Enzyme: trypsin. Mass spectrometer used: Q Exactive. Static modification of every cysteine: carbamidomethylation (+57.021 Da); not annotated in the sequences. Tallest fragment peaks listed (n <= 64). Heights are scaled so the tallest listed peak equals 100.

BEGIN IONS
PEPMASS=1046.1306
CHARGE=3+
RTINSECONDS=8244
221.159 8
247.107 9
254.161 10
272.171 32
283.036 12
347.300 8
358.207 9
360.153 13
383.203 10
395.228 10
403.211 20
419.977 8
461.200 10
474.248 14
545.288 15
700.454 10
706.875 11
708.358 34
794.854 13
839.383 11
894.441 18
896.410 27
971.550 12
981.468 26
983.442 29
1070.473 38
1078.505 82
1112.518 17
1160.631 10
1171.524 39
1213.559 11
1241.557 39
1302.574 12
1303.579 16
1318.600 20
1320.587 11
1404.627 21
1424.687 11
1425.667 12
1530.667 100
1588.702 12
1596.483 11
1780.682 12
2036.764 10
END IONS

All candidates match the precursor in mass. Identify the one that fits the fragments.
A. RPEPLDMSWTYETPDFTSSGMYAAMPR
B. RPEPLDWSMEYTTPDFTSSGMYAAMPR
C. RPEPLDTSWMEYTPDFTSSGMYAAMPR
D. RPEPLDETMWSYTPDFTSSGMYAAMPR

B

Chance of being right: 0.99
Peak annotations:
ion	m/z
y2+	272.171
y3+	403.211
y4+	474.248
y5+	545.288
y7+	839.383
y8+	896.410
y9+	983.442
y10+	1070.473
y11+	1171.524
y12+	1318.600
y14+	1530.667
b2+	254.161
b3+	383.203
b7+	894.441
b8+	981.468
b9+	1112.518
b10+	1241.557
b11+	1404.627
b13-H2O+	1588.702
b13-H2O++	794.854
a10+	1213.559
PDF internal	360.153
TPDF internal	461.200